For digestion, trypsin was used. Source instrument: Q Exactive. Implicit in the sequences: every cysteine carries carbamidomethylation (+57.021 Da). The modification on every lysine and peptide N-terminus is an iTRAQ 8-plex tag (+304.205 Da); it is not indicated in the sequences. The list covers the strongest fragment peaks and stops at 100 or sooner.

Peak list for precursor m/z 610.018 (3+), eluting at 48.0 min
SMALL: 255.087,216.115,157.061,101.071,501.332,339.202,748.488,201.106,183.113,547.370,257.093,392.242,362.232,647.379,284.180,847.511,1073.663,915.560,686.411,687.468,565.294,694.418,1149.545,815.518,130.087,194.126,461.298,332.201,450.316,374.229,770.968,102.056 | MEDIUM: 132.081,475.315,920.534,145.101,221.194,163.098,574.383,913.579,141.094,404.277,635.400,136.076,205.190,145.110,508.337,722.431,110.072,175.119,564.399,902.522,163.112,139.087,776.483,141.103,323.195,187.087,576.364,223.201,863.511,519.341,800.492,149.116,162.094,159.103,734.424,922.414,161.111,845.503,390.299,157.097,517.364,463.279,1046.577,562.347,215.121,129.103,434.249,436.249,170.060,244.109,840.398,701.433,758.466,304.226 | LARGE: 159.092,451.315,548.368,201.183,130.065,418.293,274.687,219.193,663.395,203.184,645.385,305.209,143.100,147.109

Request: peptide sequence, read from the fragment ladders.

From precursor m/z 610.018 and charge 3+, the neutral mass comes to 1827.032 Da.

y ladder as read from the C-terminus, with water plus a proton (19.018) as the base:
y1 451.315: +432.297 = K(+304.21)
y2 548.368: +97.053 = P
y3 635.400: +87.032 = S
y4 722.431: +87.031 = S
From the final y ion to the whole peptide (MH+): 1105.61 = a gap, not read here

For the b series, read from the N-terminus and start from a proton (1.007):
b1 418.293: +417.286 = L/I with the terminal +304.21
b2 519.341: +101.048 = T
b3 576.364: +57.023 = G
b4 663.395: +87.031 = S
b5 776.483: +113.088 = L/I
b6 863.511: +87.028 = S
b7 920.534: +57.023 = G

Joining the ladders at b 920.534 and y 722.431: 186.08 = W

For the matched peptide, LTGSLSGWSSPK, the calculated mass is 1827.035 Da. Caveat: nothing in these steps tells L from I.

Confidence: very strong
Peaks accounted for: W immonium (159.092); y2++ (274.687); intact tag (305.209); a1+ (390.299); b1+ (418.293); y1+ (451.315); b2-H2O+ (501.332); b2+ (519.341); y2+ (548.368); b3+ (576.364); y3+ (635.400); b4-H2O+ (645.385); b4+ (663.395); y4+ (722.431); a5+ (748.488); b5-H2O+ (758.466); b5+ (776.483); b6-H2O+ (845.503); b6+ (863.511); b7-H2O+ (902.522); b7+ (920.534)